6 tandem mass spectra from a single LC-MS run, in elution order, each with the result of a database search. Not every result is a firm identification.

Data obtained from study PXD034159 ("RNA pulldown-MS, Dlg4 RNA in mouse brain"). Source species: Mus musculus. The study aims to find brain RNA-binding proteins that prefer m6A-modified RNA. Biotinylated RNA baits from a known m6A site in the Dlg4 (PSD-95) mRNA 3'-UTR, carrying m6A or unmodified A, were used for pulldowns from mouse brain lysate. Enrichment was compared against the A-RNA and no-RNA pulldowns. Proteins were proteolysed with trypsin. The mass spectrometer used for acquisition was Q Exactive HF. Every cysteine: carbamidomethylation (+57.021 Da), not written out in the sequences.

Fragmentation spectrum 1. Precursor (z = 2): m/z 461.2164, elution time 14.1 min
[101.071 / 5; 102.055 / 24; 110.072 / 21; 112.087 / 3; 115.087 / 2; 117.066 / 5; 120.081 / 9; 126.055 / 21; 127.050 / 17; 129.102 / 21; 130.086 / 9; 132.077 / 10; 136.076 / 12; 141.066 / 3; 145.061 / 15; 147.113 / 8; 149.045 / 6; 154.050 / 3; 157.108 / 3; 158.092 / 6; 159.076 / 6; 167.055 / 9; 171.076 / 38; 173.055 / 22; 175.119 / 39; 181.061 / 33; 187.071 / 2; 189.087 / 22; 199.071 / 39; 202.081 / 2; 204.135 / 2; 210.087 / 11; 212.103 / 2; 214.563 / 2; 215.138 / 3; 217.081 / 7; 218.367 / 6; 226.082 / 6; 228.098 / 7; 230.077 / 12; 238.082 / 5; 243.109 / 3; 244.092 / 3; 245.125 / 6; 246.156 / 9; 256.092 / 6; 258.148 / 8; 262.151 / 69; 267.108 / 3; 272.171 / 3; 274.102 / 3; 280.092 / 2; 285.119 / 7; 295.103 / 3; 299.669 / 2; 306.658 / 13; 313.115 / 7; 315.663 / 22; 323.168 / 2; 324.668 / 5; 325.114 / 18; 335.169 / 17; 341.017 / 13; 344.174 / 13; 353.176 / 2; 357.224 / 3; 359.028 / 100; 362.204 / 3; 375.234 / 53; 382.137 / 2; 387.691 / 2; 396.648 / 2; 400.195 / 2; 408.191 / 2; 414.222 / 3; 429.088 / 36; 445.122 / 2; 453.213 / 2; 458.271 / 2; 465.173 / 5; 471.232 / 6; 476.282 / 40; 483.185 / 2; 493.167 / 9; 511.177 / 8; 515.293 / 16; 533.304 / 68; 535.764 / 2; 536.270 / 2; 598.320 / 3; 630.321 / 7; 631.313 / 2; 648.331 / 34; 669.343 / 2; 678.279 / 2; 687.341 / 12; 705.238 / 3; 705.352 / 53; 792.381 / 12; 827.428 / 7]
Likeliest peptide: ESGN[Deamidated]GTLSR [99%]
Molecular formula: C35H60N12O17
Observed mass: 920.418 Da
Fragment matches: y1 +R 175.119, y2 +S 262.151, y3 +L 375.234, y4 +T 476.282, y5 +G 533.304, y6 +N[Deamidated] 648.331, y6++ 324.668, y7 +G 705.352, y7++ 353.176, y8 +S 792.381, b2 +ES 217.081, b3 +G 274.102, y1-H2O 157.108, y1-NH3 158.092, y2-NH3 245.125, y3-H2O 357.224, y4-H2O 458.271, y5-H2O 515.293, y5-H2O++ 258.148, y6-H2O 630.321, y6-H2O++ 315.663, y7-H2O 687.341, y7-H2O++ 344.174, y8-H2O++ 387.691, b2-H2O 199.071, b3-H2O 256.092, a1 102.055, a2 189.087, internal SG-CO 117.066, internal SG-H2O 127.050, internal GT-H2O 141.066, internal SG 145.061, internal GT 159.076, internal GN[Deamidated] 173.055, internal TL 215.138, internal GN[Deamidated]G 230.077, imm. R-NH3 112.087

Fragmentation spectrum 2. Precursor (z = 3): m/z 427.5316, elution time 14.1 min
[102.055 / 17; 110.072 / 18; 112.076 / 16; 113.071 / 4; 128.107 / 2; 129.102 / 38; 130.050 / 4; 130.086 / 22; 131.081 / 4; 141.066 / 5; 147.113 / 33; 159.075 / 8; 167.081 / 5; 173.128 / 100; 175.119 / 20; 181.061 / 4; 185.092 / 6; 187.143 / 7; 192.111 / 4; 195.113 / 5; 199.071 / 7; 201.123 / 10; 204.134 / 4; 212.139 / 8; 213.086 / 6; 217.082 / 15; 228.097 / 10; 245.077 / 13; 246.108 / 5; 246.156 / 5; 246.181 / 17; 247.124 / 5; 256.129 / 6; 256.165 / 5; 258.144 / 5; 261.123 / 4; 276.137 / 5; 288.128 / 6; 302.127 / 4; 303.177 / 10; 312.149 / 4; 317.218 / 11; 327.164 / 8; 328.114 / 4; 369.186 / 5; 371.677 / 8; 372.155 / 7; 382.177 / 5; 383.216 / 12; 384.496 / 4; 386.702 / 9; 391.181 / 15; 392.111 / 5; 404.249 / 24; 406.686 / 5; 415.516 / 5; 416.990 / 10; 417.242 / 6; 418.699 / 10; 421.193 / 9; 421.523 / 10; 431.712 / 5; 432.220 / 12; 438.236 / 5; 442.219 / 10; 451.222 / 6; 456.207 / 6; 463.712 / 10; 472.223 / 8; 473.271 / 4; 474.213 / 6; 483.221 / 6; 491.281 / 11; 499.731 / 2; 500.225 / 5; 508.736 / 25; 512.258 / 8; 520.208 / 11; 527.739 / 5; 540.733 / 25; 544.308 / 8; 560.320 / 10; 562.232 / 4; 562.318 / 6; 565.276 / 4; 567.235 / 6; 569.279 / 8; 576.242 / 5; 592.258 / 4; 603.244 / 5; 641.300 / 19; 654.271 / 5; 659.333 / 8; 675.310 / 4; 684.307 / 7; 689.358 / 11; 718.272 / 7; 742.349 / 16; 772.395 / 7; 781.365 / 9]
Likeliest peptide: SLDEM[Oxidation]EKQ[Deamidated]QR [90%]; or SLDEM[Oxidation]EKQQ[Deamidated]R [5%]
The site of the modification is ambiguous.
Molecular formula: C50H85N15O22S
Observed mass: 1279.573 Da
Fragment matches under the best match: y1 +R 175.119, y2 +Q 303.177, y3 +Q[Deamidated] 432.220, y4 +K 560.320, y5 +E 689.358, y6++ +M[Oxidation] 418.699, y7++ +E 483.221, y8++ +D 540.733, b2 +SL 201.123, y6-CH4SO 772.395, y6-CH4SO++ 386.702, y7-CH4SO++ 451.222, y7-H2O++ 474.213, y8-CH4SO++ 508.736, a2 173.128, parent-H2O+++ 421.523, internal DEM[Oxidation] 392.111, imm. E 102.055

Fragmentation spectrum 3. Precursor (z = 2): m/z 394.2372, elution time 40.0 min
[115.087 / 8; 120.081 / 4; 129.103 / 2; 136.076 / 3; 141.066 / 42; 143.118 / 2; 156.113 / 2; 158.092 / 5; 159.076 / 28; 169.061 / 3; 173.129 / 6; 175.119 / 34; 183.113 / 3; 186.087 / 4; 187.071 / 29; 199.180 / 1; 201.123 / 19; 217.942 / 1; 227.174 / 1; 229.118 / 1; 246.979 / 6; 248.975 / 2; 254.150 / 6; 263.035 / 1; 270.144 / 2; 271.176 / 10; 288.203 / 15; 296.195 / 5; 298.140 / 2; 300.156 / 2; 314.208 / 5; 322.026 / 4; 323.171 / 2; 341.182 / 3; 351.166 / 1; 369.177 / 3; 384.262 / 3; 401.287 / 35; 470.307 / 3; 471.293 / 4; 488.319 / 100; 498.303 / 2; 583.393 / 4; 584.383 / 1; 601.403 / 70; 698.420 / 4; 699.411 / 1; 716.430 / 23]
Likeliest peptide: AN[Deamidated]LSLLR [99%]
Molecular formula: C34H62N10O11
Observed mass: 786.460 Da
Fragment matches: y1 +R 175.119, y2 +L 288.203, y3 +L 401.287, y4 +S 488.319, y5 +L 601.403, y6 +N[Deamidated] 716.430, b2 +AN[Deamidated] 187.071, b3 +L 300.156, y1-NH3 158.092, y2-NH3 271.176, y3-NH3 384.262, y4-H2O 470.307, y4-NH3 471.293, y5-H2O 583.393, y6-H2O 698.420, b2-H2O 169.061, b4-H2O 369.177, a2 159.076, internal LS-CO 173.129, internal LS-H2O 183.113, internal LL-CO 199.180, internal LS 201.123, internal LL 227.174, internal N[Deamidated]L 229.118, internal LSL-H2O 296.195, internal LSL 314.208

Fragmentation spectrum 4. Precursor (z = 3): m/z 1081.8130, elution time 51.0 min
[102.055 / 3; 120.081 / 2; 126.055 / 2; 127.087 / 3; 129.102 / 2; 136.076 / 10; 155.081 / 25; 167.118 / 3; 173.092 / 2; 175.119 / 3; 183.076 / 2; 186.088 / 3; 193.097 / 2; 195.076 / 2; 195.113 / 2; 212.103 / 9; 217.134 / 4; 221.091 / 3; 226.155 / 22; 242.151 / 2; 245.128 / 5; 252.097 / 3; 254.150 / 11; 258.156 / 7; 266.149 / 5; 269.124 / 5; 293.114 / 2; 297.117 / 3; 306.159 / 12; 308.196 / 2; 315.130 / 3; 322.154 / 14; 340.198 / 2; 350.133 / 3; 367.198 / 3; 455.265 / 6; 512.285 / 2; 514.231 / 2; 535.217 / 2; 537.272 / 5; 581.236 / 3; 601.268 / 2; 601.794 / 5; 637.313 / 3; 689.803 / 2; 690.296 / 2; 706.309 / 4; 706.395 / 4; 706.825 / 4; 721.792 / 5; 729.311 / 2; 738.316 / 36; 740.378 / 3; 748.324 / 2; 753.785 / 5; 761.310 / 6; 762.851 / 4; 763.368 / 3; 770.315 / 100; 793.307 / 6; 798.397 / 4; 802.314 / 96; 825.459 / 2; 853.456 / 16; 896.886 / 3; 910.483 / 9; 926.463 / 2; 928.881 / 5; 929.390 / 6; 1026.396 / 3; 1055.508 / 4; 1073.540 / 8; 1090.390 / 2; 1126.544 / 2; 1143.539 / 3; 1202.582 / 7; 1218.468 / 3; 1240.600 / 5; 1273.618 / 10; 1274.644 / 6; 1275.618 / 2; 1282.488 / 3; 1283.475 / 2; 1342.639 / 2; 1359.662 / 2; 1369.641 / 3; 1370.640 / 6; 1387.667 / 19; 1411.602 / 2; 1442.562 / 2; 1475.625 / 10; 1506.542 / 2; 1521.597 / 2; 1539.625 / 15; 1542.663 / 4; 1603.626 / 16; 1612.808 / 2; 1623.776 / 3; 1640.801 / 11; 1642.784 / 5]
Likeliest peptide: FPPLGGGGGIGYEANPGVPPATM[Oxidation]SGSMM[Dioxidation]GSDMR [15%]; or FPPLGGGGGIGYEANPGVPPATM[Oxidation]SGSM[Dioxidation]MGSDMR [15%]; or FPPLGGGGGIGYEANPGVPPATMSGSM[Dioxidation]MGSDM[Oxidation]R [5%]
The site of the modification is ambiguous.
Observed mass: 3242.417 Da
Fragment matches under the best match: y1 +R 175.119, y2 +M 306.159, y10 1090.390, y14++ 753.785, y15 +P 1603.626, y15++ 802.314, y18++ +PGV 928.881, b2 +FP 245.128, b4 +PL 455.265, b5 +G 512.285, b9 740.378, b10 +I 853.456, b11 +G 910.483, b12 +Y 1073.540, b13 +E 1202.582, b14 +A 1273.618, b15 +N 1387.667, b18 +PGV 1640.801, y14-CH4SO 1442.562, y14-CH4SO++ 721.792, y15-CH4SO 1539.625, y15-CH4SO++ 770.315, y15-H2O++ 793.307, y18-CH4SO++ 896.886, b15-H2O 1369.641, b15-NH3 1370.640, b18-NH3 1623.776, a2 217.134, a10 825.459, a15 1359.662, a18 1612.808, internal PGV 254.150, internal PPA 266.149, internal NPG 269.124, internal EAN-H2O 297.117, internal PPL 308.196, internal EAN 315.130, internal GYE 350.133, internal PPAT 367.198, internal PPATM[Oxidation] 514.231, internal PPATM[Oxidation]S 601.268, imm. E 102.055, imm. F 120.081, imm. Y 136.076, y18++ isotope 929.390

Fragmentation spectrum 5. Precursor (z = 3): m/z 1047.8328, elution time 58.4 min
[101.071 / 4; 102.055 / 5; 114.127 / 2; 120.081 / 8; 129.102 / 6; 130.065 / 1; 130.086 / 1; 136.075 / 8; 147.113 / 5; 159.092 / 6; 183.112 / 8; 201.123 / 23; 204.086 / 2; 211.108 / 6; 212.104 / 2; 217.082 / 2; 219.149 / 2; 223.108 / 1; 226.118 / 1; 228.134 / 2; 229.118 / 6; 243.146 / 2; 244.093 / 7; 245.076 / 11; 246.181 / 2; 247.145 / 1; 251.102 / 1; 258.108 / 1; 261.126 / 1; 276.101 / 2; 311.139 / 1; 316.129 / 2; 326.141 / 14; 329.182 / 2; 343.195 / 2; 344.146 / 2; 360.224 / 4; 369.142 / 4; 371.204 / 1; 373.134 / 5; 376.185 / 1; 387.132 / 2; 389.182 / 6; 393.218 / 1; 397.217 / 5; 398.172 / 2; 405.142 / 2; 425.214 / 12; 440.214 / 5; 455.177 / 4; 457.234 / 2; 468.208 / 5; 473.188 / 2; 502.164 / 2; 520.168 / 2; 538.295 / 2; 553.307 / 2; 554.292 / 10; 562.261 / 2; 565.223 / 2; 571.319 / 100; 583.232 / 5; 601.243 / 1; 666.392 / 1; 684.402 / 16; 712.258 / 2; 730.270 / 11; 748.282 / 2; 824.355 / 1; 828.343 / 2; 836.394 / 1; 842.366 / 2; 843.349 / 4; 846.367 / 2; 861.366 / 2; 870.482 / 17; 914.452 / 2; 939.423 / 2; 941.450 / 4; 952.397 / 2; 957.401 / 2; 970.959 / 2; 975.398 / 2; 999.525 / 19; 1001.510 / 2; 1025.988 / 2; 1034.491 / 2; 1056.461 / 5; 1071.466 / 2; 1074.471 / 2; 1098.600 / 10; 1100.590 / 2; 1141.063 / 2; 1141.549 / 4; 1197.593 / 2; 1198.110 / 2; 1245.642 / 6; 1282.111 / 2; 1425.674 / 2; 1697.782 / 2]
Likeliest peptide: EVDEQM[Oxidation]LNVQNKN[Deamidated]SSYFVEWIPNNVK [45%]; or EVDEQM[Oxidation]LNVQN[Deamidated]KNSSYFVEWIPNNVK [40%]; or EVDEQM[Oxidation]LNVQ[Deamidated]NKNSSYFVEWIPNNVK [10%]
The site of the modification is ambiguous.
Observed mass: 3140.477 Da
Fragment matches under the best match: y1 +K 147.113, y2 +V 246.181, y3 +N 360.224, y5 +PN 571.319, y6 +I 684.402, y7 +W 870.482, y8 +E 999.525, y9 +V 1098.600, y19++ 1141.063, b2 +EV 229.118, b3 +D 344.146, b4 +E 473.188, b5 +Q 601.243, b6 +M[Oxidation] 748.282, b7 +L 861.366, b8 +N 975.398, b9 +V 1074.471, y1-H2O 129.102, y1-NH3 130.086, y3-NH3 343.195, y5-NH3 554.292, y17-NH3++ 1025.988, b2-H2O 211.108, b4-H2O 455.177, b5-H2O 583.232, b6-H2O 730.270, b7-H2O 843.349, b8-H2O 957.401, b9-H2O 1056.461, a1 102.055, a2 201.123, internal PN 212.104, internal DE-CO 217.082, internal FV-CO 219.149, internal SY-CO 223.108, internal LN 228.134, internal NK 243.146, internal DE 245.076, internal FV 247.145, internal SY 251.102, internal EQ 258.108, internal M[Oxidation]L 261.126, internal QM[Oxidation] 276.101, internal YF 311.139, internal EW 316.129, internal QNK 371.204, internal DEQ 373.134, internal FVE 376.185, internal EQM[Oxidation]-H2O 387.132, internal QM[Oxidation]L 389.182, internal SYF 398.172, internal EQM[Oxidation] 405.142, internal PNNV 425.214, internal DEQM[Oxidation] 520.168, imm. Q 101.071, imm. F 120.081, imm. Y 136.075, imm. W 159.092

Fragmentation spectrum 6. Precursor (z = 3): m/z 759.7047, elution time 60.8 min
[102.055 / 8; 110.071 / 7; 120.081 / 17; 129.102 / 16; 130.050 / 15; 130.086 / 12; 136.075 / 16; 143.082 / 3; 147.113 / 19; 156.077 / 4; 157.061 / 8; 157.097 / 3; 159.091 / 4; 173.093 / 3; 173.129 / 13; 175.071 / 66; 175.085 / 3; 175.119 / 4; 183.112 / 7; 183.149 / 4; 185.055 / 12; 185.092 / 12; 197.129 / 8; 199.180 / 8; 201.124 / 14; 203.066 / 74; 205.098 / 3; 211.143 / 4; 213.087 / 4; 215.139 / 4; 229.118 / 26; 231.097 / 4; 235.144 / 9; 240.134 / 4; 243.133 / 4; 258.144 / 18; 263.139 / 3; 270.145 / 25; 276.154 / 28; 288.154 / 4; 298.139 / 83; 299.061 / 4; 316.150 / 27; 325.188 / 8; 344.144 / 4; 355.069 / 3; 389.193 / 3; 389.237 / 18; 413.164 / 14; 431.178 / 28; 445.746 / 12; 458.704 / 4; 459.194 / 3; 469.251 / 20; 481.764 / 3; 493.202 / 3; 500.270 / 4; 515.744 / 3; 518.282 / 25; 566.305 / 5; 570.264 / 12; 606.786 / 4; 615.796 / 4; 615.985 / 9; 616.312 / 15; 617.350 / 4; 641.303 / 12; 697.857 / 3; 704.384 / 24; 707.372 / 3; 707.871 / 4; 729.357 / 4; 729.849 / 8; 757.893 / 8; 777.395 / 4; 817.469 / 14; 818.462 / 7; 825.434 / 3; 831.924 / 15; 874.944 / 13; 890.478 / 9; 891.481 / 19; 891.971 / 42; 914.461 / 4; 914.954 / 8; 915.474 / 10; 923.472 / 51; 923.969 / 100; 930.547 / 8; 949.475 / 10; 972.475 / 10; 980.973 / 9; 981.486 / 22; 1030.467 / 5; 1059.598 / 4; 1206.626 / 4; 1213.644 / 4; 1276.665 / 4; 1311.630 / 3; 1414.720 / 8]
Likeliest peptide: DSLDPSFTHAM[Oxidation]Q[Deamidated]LLSVEIEK [98%]
Molecular formula: C99H157N23O36S
Observed mass: 2276.092 Da
Fragment matches: y1 +K 147.113, y2 +E 276.154, y3 +I 389.237, y4 +E 518.282, y5 +V 617.350, y6 +S 704.384, y7 +L 817.469, y8 +L 930.547, y9 +Q[Deamidated] 1059.598, y10 +M[Oxidation] 1206.626, y12 +HA 1414.720, y12++ 707.871, y14++ +FT 831.924, y16++ +PS 923.969, y17++ +D 981.486, b2 +DS 203.066, b3 +L 316.150, b4 +D 431.178, y1-H2O 129.102, y1-NH3 130.086, y2-H2O 258.144, y4-H2O 500.270, y16-CH4SO++ 891.971, y16-H2O++ 914.954, y17-CH4SO++ 949.475, y17-H2O++ 972.475, b2-H2O 185.055, b3-H2O 298.139, b4-H2O 413.164, a2 175.071, a3 288.154, internal PS-CO 157.097, internal SL-CO 173.129, internal SL-H2O 183.112, internal PS 185.092, internal SL 201.124, internal DP 213.087, internal Q[Deamidated]L-CO 215.139, internal LD 229.118, internal Q[Deamidated]L 243.133, internal PSFTH 570.264, internal PSFTHA 641.303, imm. E 102.055, imm. H 110.071, imm. F 120.081